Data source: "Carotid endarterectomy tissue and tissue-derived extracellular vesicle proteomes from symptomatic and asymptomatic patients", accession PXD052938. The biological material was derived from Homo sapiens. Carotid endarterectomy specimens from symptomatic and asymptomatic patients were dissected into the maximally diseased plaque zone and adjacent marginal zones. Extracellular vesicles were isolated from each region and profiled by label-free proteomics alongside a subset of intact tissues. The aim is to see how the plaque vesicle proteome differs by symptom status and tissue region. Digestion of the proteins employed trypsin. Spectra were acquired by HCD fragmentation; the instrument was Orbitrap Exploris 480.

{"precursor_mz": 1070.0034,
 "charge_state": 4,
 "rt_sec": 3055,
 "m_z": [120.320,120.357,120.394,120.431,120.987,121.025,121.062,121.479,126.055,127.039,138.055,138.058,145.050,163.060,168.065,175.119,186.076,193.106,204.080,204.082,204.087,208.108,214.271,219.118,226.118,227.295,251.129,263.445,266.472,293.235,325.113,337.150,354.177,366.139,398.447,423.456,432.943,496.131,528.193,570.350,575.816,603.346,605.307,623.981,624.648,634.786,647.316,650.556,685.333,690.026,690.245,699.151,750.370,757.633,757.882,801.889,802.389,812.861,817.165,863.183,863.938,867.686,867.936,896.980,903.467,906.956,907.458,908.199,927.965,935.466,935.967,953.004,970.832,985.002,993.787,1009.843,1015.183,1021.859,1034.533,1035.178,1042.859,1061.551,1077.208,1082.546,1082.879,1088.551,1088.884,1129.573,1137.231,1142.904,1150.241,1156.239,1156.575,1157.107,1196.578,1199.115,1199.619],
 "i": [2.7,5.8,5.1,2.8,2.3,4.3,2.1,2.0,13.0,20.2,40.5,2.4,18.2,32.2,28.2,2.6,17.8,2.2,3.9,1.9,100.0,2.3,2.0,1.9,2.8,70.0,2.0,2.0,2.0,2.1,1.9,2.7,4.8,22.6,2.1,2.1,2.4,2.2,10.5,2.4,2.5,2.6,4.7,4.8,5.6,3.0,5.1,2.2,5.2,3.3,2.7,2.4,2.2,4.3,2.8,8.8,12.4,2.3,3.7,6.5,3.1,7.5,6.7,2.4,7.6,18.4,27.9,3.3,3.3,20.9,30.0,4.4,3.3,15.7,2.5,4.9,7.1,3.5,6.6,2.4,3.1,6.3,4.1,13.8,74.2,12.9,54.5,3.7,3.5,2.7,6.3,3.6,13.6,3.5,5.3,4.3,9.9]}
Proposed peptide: QPQPNVSELVVGPLPHPSYM(+15.99)RDVTVER, glycosylated (about 1216 Da of glycan, composition uncertain) (prob. 0.90)
Neutral mass: 4275.984 Da
Peak annotations: 138.06 HexNAc fragment oxonium, 168.07 HexNAc-2H2O oxonium, 175.12 y1+, 186.08 HexNAc-H2O oxonium, 204.09 HexNAc oxonium, 208.11 b2-H2O+, 226.12 b2+, 337.15 b3-NH3+, 354.18 b3+, 366.14 HexHexNAc oxonium, 528.19 Hex2HexNAc oxonium, 603.35 y5+, 623.98 y16+++, 647.32 b6-NH3+, 690.03 y18+++, 801.89 y13++, 802.39 y13++ iso1, 903.47 y16-CH4SO++, 906.96 y15++, 907.46 y15++ iso1, 935.47 y16++, 935.97 y16++ iso1, 953.00 y17-CH4SO++, 985.00 y17++, 1034.53 y18++, 1088.55 Y1+++, 1156.24 Y2+++, 1156.58 Y2+++ iso1, 1199.12 y21++, 1199.62 y21++ iso1